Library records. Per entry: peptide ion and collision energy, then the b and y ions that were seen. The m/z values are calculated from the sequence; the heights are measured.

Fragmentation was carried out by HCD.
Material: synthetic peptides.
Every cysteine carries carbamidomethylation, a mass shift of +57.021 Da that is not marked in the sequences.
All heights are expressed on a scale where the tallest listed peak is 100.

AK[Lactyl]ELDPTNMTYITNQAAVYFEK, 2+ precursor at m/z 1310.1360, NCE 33
147.113	12	y1+
272.160	100	b2+
276.155	14	y2+
401.203	77	b3+
423.224	28	y3+
514.287	9	b4+
586.287	63	y4+
629.314	15	b5+
685.356	21	y5+
756.393	18	y6+
827.415	15	b7+
827.430	15	y7+
1069.531	9	y9+
1170.579	24	y10+
1172.562	18	b20++
1173.546	6	b10+
1283.663	14	y11+
1446.726	17	y12+
1449.693	7	b12+

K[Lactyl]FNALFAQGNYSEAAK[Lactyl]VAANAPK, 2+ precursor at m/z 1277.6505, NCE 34
147.113	20	y1+
244.166	60	y2+
315.203	19	y3+
348.192	52	b2+
429.246	34	y4+
462.235	72	b3+
500.283	41	y5+
533.272	100	b4+
571.314	62	y11++
571.320	62	y6+
646.356	28	b5+
670.388	50	y7+
870.504	30	y8+
941.541	39	y9+
1012.579	31	y10+
1141.621	13	y11+
1228.653	32	y12+
1562.781	49	y15+
1690.839	23	y16+
1761.877	34	y17+
1908.945	29	y18+

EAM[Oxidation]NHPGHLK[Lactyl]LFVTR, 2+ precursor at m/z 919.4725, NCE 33
175.119	9	y1+
276.167	4	y2+
375.235	3	y3+
522.303	3	y4+
599.224	7	b5+
620.364	15	y10++
635.388	6	y5+
688.893	6	y11++
745.915	5	y12++
835.504	6	y6+
948.588	8	y7+
1085.647	8	y8+
1142.668	9	y9+
1239.721	100	y10+
1490.823	3	y12+

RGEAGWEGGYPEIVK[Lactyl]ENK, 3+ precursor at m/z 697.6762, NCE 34
147.113	10	y1+
261.156	13	y2+
329.159	4	b6++
343.172	3	b3+
345.195	1	y5++
390.198	9	y3+
393.680	3	b7++
414.210	2	b4+
422.191	2	b8++
471.231	16	b5+
514.785	34	y8++
590.314	36	y4+
657.310	20	b6+
689.383	29	y5+
786.353	18	b7+
802.467	33	y6+
843.374	9	b8+
900.396	100	b9+
931.509	22	y7+
1028.562	78	y8+
1063.459	46	b10+
1191.626	2	y9+
1248.647	2	y10+
1289.555	10	b12+
1305.668	3	y11+
1402.639	2	b13+

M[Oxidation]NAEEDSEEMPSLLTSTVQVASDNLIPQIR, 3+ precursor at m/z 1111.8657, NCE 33
175.119	11	y1+
262.086	7	b2+
288.203	3	y2+
333.123	6	b3+
416.262	2	y3+
462.165	4	b4+
513.314	100	y4+
591.208	3	b5+
626.398	9	y5+
706.235	3	b6+
739.482	2	y6+
793.267	1	b7+
853.525	6	y7+
922.309	2	b8+
968.552	4	y8+
1051.352	8	b9+
1055.584	10	y9+
1126.621	17	y10+
1182.393	11	b10+
1225.690	7	y11+
1353.749	7	y12+
1452.817	3	y13+

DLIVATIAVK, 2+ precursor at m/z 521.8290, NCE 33
147.113	10	y1+
229.118	80	b2+
246.181	8	y2+
317.218	22	y3+
342.202	22	b3+
351.231	1	y7++
430.302	8	y4+
441.271	2	b4+
531.350	17	y5+
602.387	69	y6+
701.456	100	y7+
797.477	3	b8+
814.540	38	y8+

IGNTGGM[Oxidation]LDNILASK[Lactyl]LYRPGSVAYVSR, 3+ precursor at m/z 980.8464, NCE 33
171.113	9	b2+
175.119	17	y1+
285.156	15	b3+
386.203	9	b4+
443.225	3	b5+
500.246	3	b6+
546.301	5	y10++
627.833	9	y11++
684.375	6	y12++
760.366	2	b8+
784.433	6	y13++
827.949	27	y14++
863.468	42	y15++
920.010	72	y16++
935.495	21	y9+
976.552	28	y17++
989.436	2	b10+
1033.573	71	y18++
1091.087	80	y19++
1091.596	100	y10+
1102.520	6	b11+
1147.629	64	y20++
1215.604	3	b12+
1221.146	5	y21++
1249.657	17	y22++
1254.659	3	y11+
1278.168	24	y23++
1328.692	6	y24++

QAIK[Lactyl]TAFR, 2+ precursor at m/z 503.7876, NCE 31
175.119	38	y1+
200.103	22	b2+
257.155	1	b4++
313.187	21	b3+
322.187	16	y2+
347.698	21	y5++
393.224	38	y3+
404.240	29	y6++
494.272	100	y4+
513.303	1	b4+
694.388	95	y5+
807.472	46	y6+
832.456	1	b7+
878.509	8	y7+

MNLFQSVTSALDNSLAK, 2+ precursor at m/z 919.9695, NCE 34
147.113	10	y1+
218.150	9	y2+
246.091	100	b2+
331.234	3	y3+
359.175	55	b3+
418.266	12	y4+
506.243	5	b4+
532.309	21	y5+
634.302	2	b5+
647.336	15	y6+
721.334	3	b6+
760.420	12	y7+
820.402	2	b7+
831.457	16	y8+
918.489	24	y9+
1019.537	49	y10+
1118.605	16	y11+
1205.637	44	y12+
1333.696	17	y13+
1480.764	14	y14+
1593.848	2	y15+

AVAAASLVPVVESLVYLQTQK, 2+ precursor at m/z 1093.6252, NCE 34
147.113	21	y1+
171.113	30	b2+
242.150	84	b3+
313.187	87	b4+
376.219	43	y3+
384.224	57	b5+
471.256	59	b6+
504.278	36	y4+
584.340	32	b7+
617.362	42	y5+
780.425	88	y6+
879.493	33	y7+
1503.842	100	y13+

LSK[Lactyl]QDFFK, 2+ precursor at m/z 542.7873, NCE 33
147.113	47	y1+
201.123	25	b2+
265.153	7	b4++
294.181	21	y2+
401.239	7	b3+
441.250	22	y3+
442.729	19	y6++
486.245	9	y7++
556.277	17	y4+
644.325	4	b5+
684.335	33	y5+
884.451	51	y6+
971.483	100	y7+

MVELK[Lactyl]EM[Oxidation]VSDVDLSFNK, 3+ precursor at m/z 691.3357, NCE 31
131.081	6	y2++
147.113	63	y1+
261.156	43	y2+
360.159	23	b3+
408.224	34	y3+
475.222	1	b7++
495.256	30	y4+
524.756	11	b8++
568.272	16	b9++
608.340	29	y5+
723.367	52	y6+
789.375	3	b13++
800.382	3	y13++
822.436	53	y7+
906.426	22	b15++
921.445	1	y15++
937.463	36	y8+
1024.495	100	y9+
1123.563	43	y10+
1250.564	1	b10+
1577.744	6	b13+